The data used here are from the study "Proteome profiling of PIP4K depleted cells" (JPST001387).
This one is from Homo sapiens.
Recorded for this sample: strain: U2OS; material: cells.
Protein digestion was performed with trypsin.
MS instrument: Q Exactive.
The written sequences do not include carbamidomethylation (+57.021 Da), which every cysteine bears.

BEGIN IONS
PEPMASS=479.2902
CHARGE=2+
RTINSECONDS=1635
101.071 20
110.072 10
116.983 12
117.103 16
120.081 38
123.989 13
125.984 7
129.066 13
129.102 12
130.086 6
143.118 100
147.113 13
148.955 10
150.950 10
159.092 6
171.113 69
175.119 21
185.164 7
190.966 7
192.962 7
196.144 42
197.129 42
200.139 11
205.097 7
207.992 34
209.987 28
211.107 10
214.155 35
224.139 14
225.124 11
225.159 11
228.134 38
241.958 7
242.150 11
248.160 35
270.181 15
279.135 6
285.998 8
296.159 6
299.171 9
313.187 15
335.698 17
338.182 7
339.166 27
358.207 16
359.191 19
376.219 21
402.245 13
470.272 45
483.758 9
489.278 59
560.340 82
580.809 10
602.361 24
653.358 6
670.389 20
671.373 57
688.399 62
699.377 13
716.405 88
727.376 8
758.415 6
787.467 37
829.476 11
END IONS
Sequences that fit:
* GLVQALQTK: 0.99
PTMs: none
Chemical formula: C42H76N12O13
Monoisotopic mass: 956.5655 Da
Backbone bonds with an ion: 6 of 8
Protein match: Fatty acid synthase (FASN, P49327)
Precursor neutral mass: 956.566 Da
Stretches of unproven order: G1-L2, A5-L6
Marked peaks: 143.118 a2, 560.340 y5, 171.113 b2, 688.399 y6, 671.373 y6-NH3, 787.467 y7, 248.160 y2, 376.219 y3, 101.071 immonium Q, 670.389 y6-H2O, 359.191 y3-NH3, 335.698 y6-H2O²⁺, 358.207 y3-H2O, 313.187 int(QAL), 270.181 b3, 147.113 y1, 129.102 y1-H2O, 299.171 int(VQA), 130.086 y1-NH3